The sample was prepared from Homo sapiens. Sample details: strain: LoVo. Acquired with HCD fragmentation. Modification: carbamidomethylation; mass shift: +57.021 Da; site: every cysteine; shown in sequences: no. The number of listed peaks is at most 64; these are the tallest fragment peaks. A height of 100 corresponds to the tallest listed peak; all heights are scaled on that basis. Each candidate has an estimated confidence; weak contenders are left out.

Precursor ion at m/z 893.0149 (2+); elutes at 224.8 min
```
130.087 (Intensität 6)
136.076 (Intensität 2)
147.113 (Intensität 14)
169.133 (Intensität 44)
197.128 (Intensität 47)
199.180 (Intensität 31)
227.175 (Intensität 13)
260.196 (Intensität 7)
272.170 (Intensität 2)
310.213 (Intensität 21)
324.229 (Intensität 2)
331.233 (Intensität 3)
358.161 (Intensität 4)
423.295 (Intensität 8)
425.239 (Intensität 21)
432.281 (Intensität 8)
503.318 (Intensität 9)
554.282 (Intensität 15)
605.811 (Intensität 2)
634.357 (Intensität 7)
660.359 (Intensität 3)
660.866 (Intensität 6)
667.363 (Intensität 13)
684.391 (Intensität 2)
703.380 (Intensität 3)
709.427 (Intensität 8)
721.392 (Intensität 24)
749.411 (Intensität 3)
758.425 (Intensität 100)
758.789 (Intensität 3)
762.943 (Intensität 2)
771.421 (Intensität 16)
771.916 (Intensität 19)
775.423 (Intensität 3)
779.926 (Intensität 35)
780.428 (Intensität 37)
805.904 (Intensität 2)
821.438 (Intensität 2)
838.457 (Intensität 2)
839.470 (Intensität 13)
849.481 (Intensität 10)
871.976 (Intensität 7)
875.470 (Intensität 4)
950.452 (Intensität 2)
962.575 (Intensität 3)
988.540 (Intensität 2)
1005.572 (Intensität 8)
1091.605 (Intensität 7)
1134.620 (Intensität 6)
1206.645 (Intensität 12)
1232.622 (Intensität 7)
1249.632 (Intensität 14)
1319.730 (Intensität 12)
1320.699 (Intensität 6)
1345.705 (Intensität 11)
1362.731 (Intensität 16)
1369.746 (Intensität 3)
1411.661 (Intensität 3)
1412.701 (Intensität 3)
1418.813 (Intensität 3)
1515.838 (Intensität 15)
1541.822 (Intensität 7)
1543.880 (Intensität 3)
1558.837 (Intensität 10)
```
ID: IIPVLDEIK[Carbamyl]SMATAIK
Est. probability: 98%
Modified residues: carbamylation on K9
Chemical formula: C80H141N19O24S
Bond coverage: 13 of 15
Protein: Prominin-1 (PROM1, O43490)
Protein positions: 249-264
Observed mass: 1784.015 Da
Order taken from the database: I8-K9
Identified fragments:
- 147.113: y1
- 260.196: y2
- 331.233: y3
- 432.281: y4
- 503.318: y5
- 634.357: y6
- 721.392: y7
- 1005.572: y9
- 1134.620: y10
- 1249.632: y11
- 1362.731: y12
- 1558.837: y14
- 779.926: y14++
- 227.175: b2
- 324.229: b3
- 423.295: b4
- 130.087: y1-NH3
- 703.380: y7-H2O
- 875.470: y8-NH3
- 988.540: y9-NH3
- 1232.622: y11-NH3
- 1345.705: y12-NH3
- 1541.822: y14-NH3
- 771.421: y14-NH3++
- 199.180: a2
- 310.213: internal-IPV
- 358.161: internal-LDE
- 425.239: internal-PVLD
- 554.282: internal-PVLDE
- 667.363: internal-PVLDEI
- 771.916: y14-NH3++ isotope
- 780.428: y14++ isotope